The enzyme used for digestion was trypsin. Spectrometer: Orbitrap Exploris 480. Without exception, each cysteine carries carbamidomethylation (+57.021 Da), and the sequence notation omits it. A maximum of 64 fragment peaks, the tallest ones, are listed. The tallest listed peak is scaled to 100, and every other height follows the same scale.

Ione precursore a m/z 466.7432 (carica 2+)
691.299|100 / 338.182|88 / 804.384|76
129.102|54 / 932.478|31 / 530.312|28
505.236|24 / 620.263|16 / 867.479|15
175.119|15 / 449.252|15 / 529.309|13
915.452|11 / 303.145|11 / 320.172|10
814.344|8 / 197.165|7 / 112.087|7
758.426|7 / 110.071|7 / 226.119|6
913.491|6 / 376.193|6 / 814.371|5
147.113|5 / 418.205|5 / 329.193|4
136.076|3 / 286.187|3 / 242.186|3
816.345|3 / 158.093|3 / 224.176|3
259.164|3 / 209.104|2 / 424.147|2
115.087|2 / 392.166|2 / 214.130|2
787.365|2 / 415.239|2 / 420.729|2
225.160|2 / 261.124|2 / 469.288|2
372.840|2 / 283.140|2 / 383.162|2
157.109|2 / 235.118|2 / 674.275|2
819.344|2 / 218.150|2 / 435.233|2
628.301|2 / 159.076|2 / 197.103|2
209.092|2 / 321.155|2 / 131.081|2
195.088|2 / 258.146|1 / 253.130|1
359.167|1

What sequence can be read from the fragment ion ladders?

Precursor neutral mass is 931.472 Da (m/z 466.7432, charge state 2+).

The y series is read from the C-terminus and starts from water plus a proton (19.018):
y1 175.119: +156.101 = R
y3 376.193: +201.074 = tentatively N + S, order unknown
y4 505.236: +129.043 = E
y5 620.263: +115.027 = D
y6 691.299: +71.036 = A
y7 804.384: +113.085 = L/I
Final y -> MH+: 128.10 = K

These singly charged ions give only part of the sequence: KLADE[201.074 Da]R. L is written for L/I.

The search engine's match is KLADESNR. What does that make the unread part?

Gap 201.074 -> SN (201.075)
Peptide mass: 931.472 Da (calculated).

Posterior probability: 0.99
Fragment matches:
immonium R-NH3 112.087
y1-H2O 157.109
y1-NH3 158.093
y1 175.119
b2-H2O 224.176
b2-NH3 225.160
b2 242.186
y3-NH3 359.167
y3 376.193
y4 505.236
y5 620.263
y6-NH3 674.275
y6 691.299
y7-NH3 787.365
y7 804.384
prec 932.478